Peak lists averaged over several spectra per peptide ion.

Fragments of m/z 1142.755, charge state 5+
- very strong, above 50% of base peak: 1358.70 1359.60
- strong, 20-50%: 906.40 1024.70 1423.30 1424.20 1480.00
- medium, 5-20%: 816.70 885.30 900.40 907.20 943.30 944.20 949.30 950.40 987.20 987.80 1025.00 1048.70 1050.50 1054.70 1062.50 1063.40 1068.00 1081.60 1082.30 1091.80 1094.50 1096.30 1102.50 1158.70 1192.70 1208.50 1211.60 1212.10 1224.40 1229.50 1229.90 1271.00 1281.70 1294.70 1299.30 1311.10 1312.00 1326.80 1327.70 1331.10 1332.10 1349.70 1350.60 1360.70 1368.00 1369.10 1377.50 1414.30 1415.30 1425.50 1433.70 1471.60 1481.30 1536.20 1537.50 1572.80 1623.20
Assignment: ELFGADYANVQPHSGSQANFAVYTALLEPGDTVLGM[Oxidation]NLAHGGHLTHGSPVNFSGK
Conf.: 0.60
Interpreted peaks:
y27^3+ 906.40
y28^3+ 949.30
y30^3+ 1024.70
b10-18 1062.50
b11 1208.50
y24^2+ 1224.40
y25^2+ 1281.70
y27^2+ 1358.70
y28^2+ 1423.30
y29^2+ 1480.00
y30^2+ 1536.20

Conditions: Organism: Escherichia coli. Peptide fragmentation: CID. Fragment masses are of low resolution, good to about 0.5 m/z.